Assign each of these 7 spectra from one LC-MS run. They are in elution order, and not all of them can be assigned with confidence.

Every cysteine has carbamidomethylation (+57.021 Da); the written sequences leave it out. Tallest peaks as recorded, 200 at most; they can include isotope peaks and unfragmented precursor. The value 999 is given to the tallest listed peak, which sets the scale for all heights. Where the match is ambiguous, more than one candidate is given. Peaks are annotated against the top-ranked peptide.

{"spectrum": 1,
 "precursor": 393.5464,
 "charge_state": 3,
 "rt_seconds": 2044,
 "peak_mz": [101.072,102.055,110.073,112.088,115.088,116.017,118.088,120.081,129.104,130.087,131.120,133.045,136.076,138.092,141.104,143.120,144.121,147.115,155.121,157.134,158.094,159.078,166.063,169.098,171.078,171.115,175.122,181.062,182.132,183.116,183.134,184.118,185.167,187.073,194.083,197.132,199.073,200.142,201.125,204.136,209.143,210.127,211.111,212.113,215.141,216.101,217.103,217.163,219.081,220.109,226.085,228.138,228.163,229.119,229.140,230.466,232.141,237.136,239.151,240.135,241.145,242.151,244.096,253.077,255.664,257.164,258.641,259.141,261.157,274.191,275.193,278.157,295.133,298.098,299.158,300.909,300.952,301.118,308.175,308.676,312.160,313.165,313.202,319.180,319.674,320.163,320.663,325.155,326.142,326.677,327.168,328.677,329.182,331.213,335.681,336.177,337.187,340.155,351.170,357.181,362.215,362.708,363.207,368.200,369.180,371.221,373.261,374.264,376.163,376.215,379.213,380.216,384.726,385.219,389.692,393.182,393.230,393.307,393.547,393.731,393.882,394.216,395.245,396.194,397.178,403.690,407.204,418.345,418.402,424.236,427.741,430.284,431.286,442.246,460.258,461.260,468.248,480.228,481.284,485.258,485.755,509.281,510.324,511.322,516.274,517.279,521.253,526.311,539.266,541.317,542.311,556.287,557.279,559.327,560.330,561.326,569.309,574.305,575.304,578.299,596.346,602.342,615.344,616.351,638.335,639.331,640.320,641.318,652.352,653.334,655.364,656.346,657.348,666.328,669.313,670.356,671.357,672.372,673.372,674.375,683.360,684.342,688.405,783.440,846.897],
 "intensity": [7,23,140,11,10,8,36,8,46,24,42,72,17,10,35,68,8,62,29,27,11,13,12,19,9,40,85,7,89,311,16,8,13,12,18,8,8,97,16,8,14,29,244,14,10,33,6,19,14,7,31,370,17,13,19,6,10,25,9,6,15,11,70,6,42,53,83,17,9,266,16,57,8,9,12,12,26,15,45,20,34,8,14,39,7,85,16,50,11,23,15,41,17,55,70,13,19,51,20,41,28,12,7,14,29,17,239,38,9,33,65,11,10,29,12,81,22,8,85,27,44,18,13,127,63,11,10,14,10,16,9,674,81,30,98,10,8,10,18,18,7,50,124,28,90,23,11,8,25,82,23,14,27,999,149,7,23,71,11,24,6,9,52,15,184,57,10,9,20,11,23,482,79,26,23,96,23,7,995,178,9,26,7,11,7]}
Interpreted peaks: b2 (228.14), y2 (274.19), b2-NH3 (211.11), y3 (373.26), imm(H) (110.07), b4 (396.19), y4 (510.32), a2 (200.14), y5 (670.36), y1 (175.12), parent 3+ (393.55), imm(C(cam)) (133.05), y5 2+ (335.68), y2-NH3 (257.16), b3 (325.16), b5 (509.28), parent 3+ isotope (393.88), y4 2+ (255.66), y3 isotope (374.26), b2-H2O (210.13), b6 (669.31), y5 isotope (671.36), b2 isotope (229.14), parent 3+ 2nd isotope (394.22), a5 (481.28), y2 isotope (275.19), y5-NH3 2+ (327.17), a4 (368.20), b2-NH3 isotope (212.11), y5-NH3 (653.33), imm(R-NH3) (112.09), y1-NH3 (158.09), b7 2+ (403.69), y6 (783.44), y7 2+ (427.74), a6 (641.32), a1 (101.07)
Likeliest peptide: QVD[-18.0106]AICHVVR
Confidence: 70%

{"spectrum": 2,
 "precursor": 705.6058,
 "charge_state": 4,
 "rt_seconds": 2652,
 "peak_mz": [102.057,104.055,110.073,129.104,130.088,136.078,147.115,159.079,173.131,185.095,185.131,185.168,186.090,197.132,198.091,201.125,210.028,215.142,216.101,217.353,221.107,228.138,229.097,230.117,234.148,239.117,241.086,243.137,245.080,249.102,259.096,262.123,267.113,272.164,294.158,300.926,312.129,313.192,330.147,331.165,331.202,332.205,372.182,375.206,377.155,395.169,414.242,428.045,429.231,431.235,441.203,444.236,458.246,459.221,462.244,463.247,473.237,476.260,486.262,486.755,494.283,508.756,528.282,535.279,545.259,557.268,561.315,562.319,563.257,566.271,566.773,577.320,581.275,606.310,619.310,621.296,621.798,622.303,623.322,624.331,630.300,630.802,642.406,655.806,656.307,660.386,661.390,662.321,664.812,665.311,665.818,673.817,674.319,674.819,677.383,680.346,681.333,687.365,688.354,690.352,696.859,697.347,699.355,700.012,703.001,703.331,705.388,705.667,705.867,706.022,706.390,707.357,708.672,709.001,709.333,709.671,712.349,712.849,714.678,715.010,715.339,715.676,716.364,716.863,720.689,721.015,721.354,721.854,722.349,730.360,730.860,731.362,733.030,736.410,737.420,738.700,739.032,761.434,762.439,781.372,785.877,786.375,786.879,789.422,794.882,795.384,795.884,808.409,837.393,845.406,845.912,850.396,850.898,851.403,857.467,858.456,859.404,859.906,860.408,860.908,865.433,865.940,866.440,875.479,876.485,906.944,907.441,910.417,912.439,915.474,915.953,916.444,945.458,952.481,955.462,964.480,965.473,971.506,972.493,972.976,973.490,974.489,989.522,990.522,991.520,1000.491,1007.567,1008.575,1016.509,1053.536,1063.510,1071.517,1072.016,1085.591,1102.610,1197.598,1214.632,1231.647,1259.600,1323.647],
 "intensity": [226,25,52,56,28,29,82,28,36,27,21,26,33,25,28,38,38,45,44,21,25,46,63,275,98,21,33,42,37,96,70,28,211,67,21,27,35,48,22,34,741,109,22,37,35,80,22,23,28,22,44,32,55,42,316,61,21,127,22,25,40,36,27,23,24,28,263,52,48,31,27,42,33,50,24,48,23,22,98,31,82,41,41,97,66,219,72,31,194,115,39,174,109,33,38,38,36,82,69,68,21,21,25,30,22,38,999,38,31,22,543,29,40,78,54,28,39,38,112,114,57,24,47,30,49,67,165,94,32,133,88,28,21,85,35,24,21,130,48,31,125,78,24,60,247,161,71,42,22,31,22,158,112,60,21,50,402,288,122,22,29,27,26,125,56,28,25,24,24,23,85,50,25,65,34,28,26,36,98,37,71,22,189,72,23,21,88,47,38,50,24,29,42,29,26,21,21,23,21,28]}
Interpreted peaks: y3 (331.20), b16 2+ (859.40), y4 (462.24), b16 2+ isotope (859.91), y5 (561.32), b15 2+ (794.88), a1 (102.06), y6 (660.39), b2 (267.11), b13-H2O 2+ (664.81), y9 (989.52), b13 2+ (673.82), b14-H2O 2+ (721.35), b15 2+ isotope (795.38), b16-H2O 2+ (850.40), b14 2+ (730.36), y7 (761.43), b15-H2O 2+ (785.88), y8 (875.48), b16 2+ 2nd isotope (860.41), b13-H2O 2+ isotope (665.31), b16-H2O 2+ isotope (850.90), y3 isotope (332.21), b13 2+ isotope (674.32), y2 (234.15), y9-NH3 (972.49), b2-H2O (249.10), b14-H2O 2+ isotope (721.85), b14 2+ isotope (730.86), b17 2+ (915.95), b12 2+ (630.30), y1 (147.12), b3 (395.17), b15-H2O 2+ isotope (786.38), y9 isotope (990.52), y6 isotope (661.39), b15 2+ 2nd isotope (795.88), y9-NH3 isotope (973.49), int. EE (259.10), int. ASL (272.16), int. NN (229.10), y4 isotope (463.25), b16-H2O 2+ 2nd isotope (851.40), y8 isotope (876.49), y1-H2O (129.10), y5 isotope (562.32), imm(H) (110.07), y8-NH3 (858.46), y7 isotope (762.44), y3-H2O (313.19), b12-H2O 2+ (621.30), int. VQ (228.14), int. LE-CO (215.14), int. QS (216.10), b7 (808.41), int. LE (243.14), b20-H2O 2+ isotope (1072.02), b12 2+ isotope (630.80), b13-H2O 2+ 2nd isotope (665.82), b9 (1016.51), b6 (680.35), int. SL (201.13), b18 2+ (972.98), b9 2+ (508.76), y9-H2O (971.51), int. SL-CO (173.13), b5 (581.28), b13 2+ 2nd isotope (674.82), int. EE-H2O (241.09), y4-H2O (444.24), b14-H2O 2+ 2nd isotope (722.35), b10 2+ (566.27), y10-NH3 (1085.59), b20-H2O 2+ (1071.52), b3 2+ (198.09), int. AS (159.08), b17-H2O 2+ (906.94), b10-H2O 2+ (557.27), y1-NH3 (130.09), b14 2+ 2nd isotope (731.36), b10 2+ isotope (566.77), int. PS (185.10), y10 (1102.61), imm(M) (104.06), b17-H2O 2+ isotope (907.44), y9-NH3 2+ (486.76), b15-H2O 2+ 2nd isotope (786.88), y9 2nd isotope (991.52), b12-H2O 2+ isotope (621.80), y11 (1231.65), int. QSVV (414.24), y9-NH3 2nd isotope (974.49), y9-H2O 2+ (486.26), b12-H2O 2+ 2nd isotope (622.30), int. LEE (372.18), b16 2+ 3rd isotope (860.91), int. NNT (330.15), b12 (1259.60), a2 (239.12), y8-H2O (857.47), y11-NH3 (1214.63), b8 2+ (473.24)
Likeliest peptide: EHQSVVQHAN[+0.9840]GASLEEINNTVVMPSK
Confidence: 98%
Elemental formula: C118H191N35O43S
Share of listed intensity explained: 60%
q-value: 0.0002

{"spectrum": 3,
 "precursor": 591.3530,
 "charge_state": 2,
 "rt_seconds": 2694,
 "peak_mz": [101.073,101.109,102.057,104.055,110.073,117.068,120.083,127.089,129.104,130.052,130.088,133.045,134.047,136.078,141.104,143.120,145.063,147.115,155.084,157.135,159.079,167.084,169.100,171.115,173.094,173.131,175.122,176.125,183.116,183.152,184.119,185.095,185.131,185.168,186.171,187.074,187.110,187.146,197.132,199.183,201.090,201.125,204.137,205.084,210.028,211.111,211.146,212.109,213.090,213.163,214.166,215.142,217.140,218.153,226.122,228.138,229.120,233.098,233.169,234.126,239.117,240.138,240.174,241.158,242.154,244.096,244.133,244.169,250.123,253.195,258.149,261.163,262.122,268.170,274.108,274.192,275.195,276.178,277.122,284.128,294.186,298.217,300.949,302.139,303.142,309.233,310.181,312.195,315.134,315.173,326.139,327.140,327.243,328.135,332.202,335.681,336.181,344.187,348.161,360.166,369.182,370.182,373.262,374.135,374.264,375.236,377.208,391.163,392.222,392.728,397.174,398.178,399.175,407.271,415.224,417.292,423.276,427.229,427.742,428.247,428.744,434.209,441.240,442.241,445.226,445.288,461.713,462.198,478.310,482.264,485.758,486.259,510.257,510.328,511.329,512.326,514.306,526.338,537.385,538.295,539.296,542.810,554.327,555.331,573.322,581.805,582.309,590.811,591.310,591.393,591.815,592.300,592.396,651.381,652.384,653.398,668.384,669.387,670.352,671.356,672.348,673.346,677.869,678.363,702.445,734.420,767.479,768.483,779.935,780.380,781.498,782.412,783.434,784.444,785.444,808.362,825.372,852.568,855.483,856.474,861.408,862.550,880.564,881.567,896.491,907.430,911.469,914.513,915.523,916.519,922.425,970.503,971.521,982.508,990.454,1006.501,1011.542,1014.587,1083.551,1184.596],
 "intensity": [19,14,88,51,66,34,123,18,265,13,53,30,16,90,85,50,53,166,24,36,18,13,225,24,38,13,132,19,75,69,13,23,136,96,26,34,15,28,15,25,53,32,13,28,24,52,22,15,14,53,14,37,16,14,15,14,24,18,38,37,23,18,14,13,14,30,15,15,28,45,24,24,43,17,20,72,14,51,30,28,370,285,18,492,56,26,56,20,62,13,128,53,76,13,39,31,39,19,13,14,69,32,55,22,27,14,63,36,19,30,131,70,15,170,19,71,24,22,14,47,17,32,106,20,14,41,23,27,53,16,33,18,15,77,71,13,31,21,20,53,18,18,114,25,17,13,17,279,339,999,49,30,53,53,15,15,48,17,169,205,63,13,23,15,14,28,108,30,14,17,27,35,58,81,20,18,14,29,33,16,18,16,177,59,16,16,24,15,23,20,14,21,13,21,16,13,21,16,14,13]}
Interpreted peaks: y3 (302.14), b8 (880.56), b4-NH3 (407.27), b7 (767.48), imm(E) (102.06), b3 (327.24), b8 isotope (881.57), y3 isotope (303.14), y2-H2O (187.07), b7 isotope (768.48), a8 (852.57), y3-H2O (284.13), y2 (205.08), b3-H2O (309.23), b2-NH3 (211.15), b5 (537.39), y4 (415.22), y1 (134.05), b8-H2O (862.55), b7-H2O 2+ (375.24), a1 (101.11)
Likeliest peptide: KVVPITEIPAD
Confidence: 65%

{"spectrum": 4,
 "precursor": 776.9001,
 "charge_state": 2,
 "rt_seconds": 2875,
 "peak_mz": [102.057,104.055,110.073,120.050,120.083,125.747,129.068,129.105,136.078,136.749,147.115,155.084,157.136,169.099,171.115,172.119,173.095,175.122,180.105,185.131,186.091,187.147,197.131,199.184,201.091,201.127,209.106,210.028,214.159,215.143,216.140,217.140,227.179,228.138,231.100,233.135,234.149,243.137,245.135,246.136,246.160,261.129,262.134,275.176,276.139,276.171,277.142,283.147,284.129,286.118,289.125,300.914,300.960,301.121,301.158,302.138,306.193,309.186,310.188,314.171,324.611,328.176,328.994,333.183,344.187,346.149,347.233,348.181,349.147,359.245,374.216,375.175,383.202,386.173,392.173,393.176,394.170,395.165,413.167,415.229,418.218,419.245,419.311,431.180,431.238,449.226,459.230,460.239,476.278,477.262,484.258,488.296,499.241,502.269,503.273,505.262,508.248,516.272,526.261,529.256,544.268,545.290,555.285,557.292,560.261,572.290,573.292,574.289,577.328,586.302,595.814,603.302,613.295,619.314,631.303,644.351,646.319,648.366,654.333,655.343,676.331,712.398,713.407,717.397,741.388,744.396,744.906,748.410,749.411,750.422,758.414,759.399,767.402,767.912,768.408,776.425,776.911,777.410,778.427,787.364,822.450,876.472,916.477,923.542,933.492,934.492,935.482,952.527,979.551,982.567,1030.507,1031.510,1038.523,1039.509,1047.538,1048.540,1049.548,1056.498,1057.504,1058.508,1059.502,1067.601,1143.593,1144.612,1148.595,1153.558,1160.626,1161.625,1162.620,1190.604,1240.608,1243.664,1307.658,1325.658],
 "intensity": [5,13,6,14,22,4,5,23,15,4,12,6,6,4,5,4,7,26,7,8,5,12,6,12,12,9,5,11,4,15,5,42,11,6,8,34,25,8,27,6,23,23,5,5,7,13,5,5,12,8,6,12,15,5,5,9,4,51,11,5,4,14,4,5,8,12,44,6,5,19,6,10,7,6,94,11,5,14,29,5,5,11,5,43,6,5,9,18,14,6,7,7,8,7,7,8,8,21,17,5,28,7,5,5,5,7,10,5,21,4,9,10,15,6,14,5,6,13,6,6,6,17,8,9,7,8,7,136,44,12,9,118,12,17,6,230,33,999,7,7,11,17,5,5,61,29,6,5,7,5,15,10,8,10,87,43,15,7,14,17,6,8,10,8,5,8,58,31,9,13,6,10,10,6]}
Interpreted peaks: y6 (748.41), b3 (392.17), y9 (1047.54), y8 (933.49), y10 (1160.63), y6 isotope (749.41), y9 isotope (1048.54), a2 (217.14), y10 isotope (1161.63), y8 isotope (934.49), b2 (245.14), y1 (175.12), y2 (246.16), y3 (359.25), y7 (876.47), imm(Y) (136.08), y9-NH3 (1030.51), y9 2nd isotope (1049.55), b3-CH4SO (328.18), imm(M) (104.06), b3 isotope (393.18), y9-NH3 isotope (1031.51), int. M[+15.9949]IN (375.18), y10-NH3 (1143.59), y11-CH4SO (1243.66), y11 (1307.66), y10 2nd isotope (1162.62), b4 (505.26), parent-CH4SO 2+ (744.40), b7-NH3 (787.36), y4 (488.30), y11 2+ (654.33), b6 (676.33), int. LM[+15.9949]I (374.22), a4 (477.26), b2 isotope (246.14), imm(E) (102.06)
Likeliest peptide: MLM[+15.9949]INGQPYEIAR as its M+1 isotope
Confidence: 98%
Elemental formula: C67H110N18O20S2
Share of listed intensity explained: 26%
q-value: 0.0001

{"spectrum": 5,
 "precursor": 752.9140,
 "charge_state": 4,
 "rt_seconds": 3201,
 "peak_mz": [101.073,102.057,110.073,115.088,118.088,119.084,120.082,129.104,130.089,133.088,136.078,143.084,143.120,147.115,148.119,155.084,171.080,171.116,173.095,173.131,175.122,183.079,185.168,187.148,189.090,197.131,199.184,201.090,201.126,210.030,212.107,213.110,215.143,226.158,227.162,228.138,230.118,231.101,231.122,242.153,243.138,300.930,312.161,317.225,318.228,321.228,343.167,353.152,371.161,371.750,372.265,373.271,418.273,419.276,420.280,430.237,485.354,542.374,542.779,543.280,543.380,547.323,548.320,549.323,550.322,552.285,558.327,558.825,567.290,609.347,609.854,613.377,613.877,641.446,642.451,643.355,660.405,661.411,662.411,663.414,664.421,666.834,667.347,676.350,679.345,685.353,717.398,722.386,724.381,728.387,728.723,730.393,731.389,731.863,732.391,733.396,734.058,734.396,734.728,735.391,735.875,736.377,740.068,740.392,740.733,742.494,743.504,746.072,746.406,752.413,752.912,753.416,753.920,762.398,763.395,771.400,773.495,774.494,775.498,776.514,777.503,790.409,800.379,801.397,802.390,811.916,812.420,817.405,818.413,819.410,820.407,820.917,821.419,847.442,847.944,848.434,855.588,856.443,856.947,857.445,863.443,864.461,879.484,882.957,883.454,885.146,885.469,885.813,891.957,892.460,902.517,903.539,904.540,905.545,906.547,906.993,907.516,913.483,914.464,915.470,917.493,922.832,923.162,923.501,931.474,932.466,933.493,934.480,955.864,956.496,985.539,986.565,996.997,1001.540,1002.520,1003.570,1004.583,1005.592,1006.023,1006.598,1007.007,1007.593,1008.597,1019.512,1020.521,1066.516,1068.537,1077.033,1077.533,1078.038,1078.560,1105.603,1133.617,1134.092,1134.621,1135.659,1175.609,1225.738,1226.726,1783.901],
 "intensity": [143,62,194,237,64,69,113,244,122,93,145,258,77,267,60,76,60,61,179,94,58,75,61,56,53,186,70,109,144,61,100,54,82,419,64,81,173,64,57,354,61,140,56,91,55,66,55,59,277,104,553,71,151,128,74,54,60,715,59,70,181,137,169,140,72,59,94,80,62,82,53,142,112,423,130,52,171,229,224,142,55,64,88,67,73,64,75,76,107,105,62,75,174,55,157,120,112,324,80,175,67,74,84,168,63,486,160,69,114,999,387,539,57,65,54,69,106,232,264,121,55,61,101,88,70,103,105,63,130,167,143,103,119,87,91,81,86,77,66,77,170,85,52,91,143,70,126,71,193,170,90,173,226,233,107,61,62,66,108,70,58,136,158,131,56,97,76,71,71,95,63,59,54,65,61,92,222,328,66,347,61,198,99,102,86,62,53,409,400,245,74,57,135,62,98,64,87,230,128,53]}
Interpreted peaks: y5 (542.37), y3 (372.27), y7 (742.49), y6 (641.45), b20 2+ (1077.03), b20 2+ isotope (1077.53), b3 (242.15), int. PGTD (371.16), y1 (147.12), b2 (143.08), b20 2+ 2nd isotope (1078.04), y1-H2O (129.10), a2 (115.09), y12 (1225.74), imm(H) (110.07), b16 2+ (891.96), y5 isotope (543.38), b16 2+ isotope (892.46), y7 isotope (743.50), y25 3+ isotope (923.16), imm(Y) (136.08), b16-H2O 2+ isotope (883.45), y25 3+ (922.83), y25 3+ 2nd isotope (923.50), y6 isotope (642.45), y1-NH3 (130.09), imm(F) (120.08), b13 2+ (724.38), y7 2+ (371.75), b19 2+ (1019.51), b16-H2O 2+ (882.96), b15 2+ 2nd isotope (857.45), b15 2+ (856.44), y3 isotope (373.27), y26 3+ (955.86), y24 3+ (885.15), y6 2+ (321.23), b15 2+ isotope (856.95), b6-NH3 (567.29), imm(E) (102.06), y4 (485.35), y1 isotope (148.12), b17-H2O 2+ (931.47), int. LND (343.17)
Likeliest peptide: AAVLNDLHFESLHYTAPGTDLTVGLPKK as its M+1 isotope
Confidence: 90%
Elemental formula: C137H215N35O41
Share of listed intensity explained: 32%
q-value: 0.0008

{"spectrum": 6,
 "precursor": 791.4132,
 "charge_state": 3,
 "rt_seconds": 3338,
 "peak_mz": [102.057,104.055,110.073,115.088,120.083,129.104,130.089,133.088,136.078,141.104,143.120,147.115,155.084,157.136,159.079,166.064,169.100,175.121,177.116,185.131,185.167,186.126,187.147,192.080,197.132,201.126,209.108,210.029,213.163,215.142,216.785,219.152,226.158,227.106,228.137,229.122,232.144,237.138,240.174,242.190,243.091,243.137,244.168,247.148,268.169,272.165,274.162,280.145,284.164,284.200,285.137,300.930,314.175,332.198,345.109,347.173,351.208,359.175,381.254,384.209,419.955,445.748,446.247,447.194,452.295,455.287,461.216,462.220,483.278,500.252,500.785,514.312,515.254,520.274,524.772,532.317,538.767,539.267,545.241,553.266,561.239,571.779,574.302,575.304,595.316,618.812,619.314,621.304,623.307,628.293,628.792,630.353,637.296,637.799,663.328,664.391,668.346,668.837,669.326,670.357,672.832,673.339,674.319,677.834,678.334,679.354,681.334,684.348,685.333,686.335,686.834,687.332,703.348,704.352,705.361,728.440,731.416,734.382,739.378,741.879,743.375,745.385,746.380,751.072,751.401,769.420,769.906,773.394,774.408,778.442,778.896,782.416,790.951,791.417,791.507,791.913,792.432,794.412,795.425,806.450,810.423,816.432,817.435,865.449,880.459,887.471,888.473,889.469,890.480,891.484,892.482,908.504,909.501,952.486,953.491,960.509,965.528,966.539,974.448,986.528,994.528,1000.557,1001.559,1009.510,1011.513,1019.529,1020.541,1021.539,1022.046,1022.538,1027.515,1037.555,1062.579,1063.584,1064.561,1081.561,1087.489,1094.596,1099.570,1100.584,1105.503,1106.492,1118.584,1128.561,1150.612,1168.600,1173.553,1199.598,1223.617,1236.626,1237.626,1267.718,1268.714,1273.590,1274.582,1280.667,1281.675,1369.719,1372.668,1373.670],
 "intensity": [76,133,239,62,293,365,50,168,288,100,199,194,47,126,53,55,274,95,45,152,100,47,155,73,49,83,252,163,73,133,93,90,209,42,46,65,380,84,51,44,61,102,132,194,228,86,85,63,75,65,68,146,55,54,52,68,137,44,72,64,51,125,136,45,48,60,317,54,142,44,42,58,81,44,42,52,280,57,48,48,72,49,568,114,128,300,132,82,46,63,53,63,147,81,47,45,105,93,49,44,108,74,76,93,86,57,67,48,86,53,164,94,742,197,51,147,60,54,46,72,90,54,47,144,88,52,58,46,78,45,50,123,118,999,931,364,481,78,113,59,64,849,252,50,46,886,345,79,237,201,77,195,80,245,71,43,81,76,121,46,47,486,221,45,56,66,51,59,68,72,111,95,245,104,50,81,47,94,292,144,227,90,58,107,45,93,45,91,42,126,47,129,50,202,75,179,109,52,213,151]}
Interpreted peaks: y8 (887.47), y7 (816.43), y6 (703.35), y5 (574.30), y9 (1000.56), y2 (232.14), y8 isotope (888.47), y4 (461.22), y7 isotope (817.44), int. PAV (268.17), b10 (1105.50), y9 isotope (1001.56), b13 (1372.67), b12 (1273.59), y6 isotope (704.35), b13 2+ (686.83), b13 isotope (1373.67), b12 2+ (637.30), imm(M) (104.06), y12 (1267.72), b9 (974.45), y5 isotope (575.30), y1 (175.12), b13 2+ isotope (687.33), b13-H2O 2+ (677.83), b14 2+ (743.38), y6-H2O (685.33), b13-H2O 2+ isotope (678.33), b12 2+ isotope (637.80), y8 2nd isotope (889.47), imm(E) (102.06), int. PAVI (381.25), y3 (347.17), int. AVI (284.20), b12-H2O 2+ (628.29), b6 (630.35), int. ALE (314.18), y4 isotope (462.22), y6-H2O isotope (686.34), b12-H2O 2+ isotope (628.79), int. NN[+0.9840]D (345.11), y6 2nd isotope (705.36), y12 isotope (1268.71), b15 2+ (778.90), int. PAVIA (452.30), b10-H2O (1087.49), b3-H2O 2+ (177.12), b2 (242.19), y9 2+ (500.79)
Likeliest peptide: LKETTGNN[+0.9840]DMPAVIALELNDGR
Confidence: 55%
Competing matches: LKETTGN[+0.9840]NDMPAVIALELNDGR (40%)
Positional isomers that this scan does not fully resolve.

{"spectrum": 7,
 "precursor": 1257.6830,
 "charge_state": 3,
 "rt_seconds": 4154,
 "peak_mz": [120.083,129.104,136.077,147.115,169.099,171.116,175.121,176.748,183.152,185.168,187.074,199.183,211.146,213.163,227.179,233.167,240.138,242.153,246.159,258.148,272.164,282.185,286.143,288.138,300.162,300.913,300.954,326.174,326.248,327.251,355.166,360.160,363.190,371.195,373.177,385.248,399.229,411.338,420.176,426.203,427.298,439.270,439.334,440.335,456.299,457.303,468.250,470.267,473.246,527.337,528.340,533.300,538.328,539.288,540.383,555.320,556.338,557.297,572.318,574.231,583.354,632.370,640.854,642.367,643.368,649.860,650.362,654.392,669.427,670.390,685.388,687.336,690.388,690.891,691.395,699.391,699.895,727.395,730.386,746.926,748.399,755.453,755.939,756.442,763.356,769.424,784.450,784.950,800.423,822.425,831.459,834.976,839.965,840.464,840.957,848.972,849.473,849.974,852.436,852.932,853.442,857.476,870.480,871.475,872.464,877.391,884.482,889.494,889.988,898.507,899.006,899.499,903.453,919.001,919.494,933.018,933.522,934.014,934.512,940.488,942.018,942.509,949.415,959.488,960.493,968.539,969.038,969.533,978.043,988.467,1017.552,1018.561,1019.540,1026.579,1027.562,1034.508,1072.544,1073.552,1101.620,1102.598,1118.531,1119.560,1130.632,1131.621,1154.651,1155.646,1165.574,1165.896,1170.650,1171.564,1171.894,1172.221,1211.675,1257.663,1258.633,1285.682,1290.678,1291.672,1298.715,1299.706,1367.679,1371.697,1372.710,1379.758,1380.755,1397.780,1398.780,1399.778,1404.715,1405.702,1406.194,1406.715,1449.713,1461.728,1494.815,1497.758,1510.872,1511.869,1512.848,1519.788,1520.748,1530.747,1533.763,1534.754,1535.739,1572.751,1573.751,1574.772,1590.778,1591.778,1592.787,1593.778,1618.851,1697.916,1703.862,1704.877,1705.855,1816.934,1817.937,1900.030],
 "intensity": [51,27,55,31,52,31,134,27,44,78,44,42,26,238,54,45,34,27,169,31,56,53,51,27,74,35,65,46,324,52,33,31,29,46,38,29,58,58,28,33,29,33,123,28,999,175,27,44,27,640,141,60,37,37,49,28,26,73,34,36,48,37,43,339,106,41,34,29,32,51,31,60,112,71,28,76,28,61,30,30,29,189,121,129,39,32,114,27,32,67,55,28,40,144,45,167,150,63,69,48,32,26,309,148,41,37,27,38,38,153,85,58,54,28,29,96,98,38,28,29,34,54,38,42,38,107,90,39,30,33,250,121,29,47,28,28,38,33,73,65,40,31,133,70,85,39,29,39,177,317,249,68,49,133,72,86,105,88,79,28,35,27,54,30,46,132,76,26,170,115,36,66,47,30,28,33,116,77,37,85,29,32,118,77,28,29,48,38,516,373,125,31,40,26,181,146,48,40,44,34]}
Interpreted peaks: y4 (456.30), y5 (527.34), y14 (1590.78), y14 isotope (1591.78), y6 (642.37), b3 (326.25), y8 (870.48), y9 (1017.55), b2 (213.16), y7 (755.45), y15 (1703.86), y4 isotope (457.30), y12 (1404.72), y2 (246.16), b16 2+ (848.97), b17 2+ (898.51), b16 2+ isotope (849.47), y15 isotope (1704.88), b16-NH3 2+ (840.46), y5 isotope (528.34), y1 (175.12), y10 (1130.63), b13 (1397.78), b14 2+ isotope (756.44), y14 2nd isotope (1592.79), b4 (439.33), y9 isotope (1018.56), b14 2+ (755.94), y13 (1533.76), b14 (1510.87), b7 (784.45), b13-H2O 2+ (690.39), b19-H2O 2+ (968.54), y6 isotope (643.37), y11 (1290.68), b18-H2O 2+ isotope (933.52), b18-H2O 2+ (933.02), b19-H2O 2+ isotope (969.04), y11 isotope (1291.67), b10 (1154.65), b17 2+ isotope (899.01), b12 (1298.72), a2 (185.17), b14 isotope (1511.87), y13 isotope (1534.75), b13 isotope (1398.78), b13 2+ (699.39), int. IGE (300.16), b13-H2O 2+ isotope (690.89), y15 2+ (852.44), b16 2+ 2nd isotope (849.97), int. VIGE (399.23), a4 (411.34), int. SAI (272.16), y26 2+ (1372.71), int. LL (227.18), int. API (282.19), int. AP (169.10), b3 isotope (327.25), int. GEV (286.14), imm(F) (120.08), b5 (540.38), b11 (1211.68), y15 2+ isotope (852.93), y14-NH3 (1573.75), b13-NH3 (1380.76), int. GE (187.07), y16 isotope (1817.94), int. PI-CO (183.15), b12-H2O 2+ (640.85), int. LL-CO (199.18), b12 2+ (649.86), b16-H2O 2+ (839.97), y16 (1816.93), b19-H2O 2+ 2nd isotope (969.53), b10 isotope (1155.65), int. GEVS (373.18), b17-H2O 2+ isotope (889.99), b17-H2O 2+ (889.49), b12 2+ isotope (650.36), int. VSA-H2O (240.14), b18 2+ (942.02), y4-NH3 (439.27), b6 (669.43), y14 3rd isotope (1593.78), int. VSA (258.15), int. IG (171.12), b14-H2O 2+ (746.93), b13-H2O (1379.76), int. SAII (385.25), y14-H2O (1572.75), b13 2+ isotope (699.90), b13-H2O 2+ 2nd isotope (691.40), b4 isotope (440.34), b13 2nd isotope (1399.78), int. PI (211.15)
Likeliest peptide: VLLITEDNKQGSVIGEVSAIIGENCLFDLDAPIAR as its M+1 isotope
Confidence: 99%
Elemental formula: C165H273N43O55S
Share of listed intensity explained: 68%
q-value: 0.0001

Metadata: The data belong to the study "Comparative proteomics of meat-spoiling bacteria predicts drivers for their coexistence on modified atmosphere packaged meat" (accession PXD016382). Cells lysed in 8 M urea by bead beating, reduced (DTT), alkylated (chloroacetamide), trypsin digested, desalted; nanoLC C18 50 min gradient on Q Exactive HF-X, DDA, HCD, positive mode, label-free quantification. Sample conditions: material: bacterial cells; medium: meat simulation medium; time: exponential growth phase. Enzyme used for proteolysis: trypsin. MS/MS on Q Exactive HF-X, fragmentation by HCD.